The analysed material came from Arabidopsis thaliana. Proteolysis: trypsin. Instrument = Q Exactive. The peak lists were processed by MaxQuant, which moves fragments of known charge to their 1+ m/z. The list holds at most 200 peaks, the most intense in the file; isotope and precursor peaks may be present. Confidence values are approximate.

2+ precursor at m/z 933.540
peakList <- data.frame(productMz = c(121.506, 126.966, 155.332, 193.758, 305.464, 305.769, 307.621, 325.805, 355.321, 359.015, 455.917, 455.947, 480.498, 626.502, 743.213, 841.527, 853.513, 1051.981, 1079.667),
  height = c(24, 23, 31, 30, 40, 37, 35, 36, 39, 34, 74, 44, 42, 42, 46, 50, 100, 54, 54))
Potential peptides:
#1 LGQDPYILIPNATLPLK, toss-up, 60%
Neutral mass: 1865.065 Da
Assignments:
ion	m/z
y8	853.513
y10	1079.667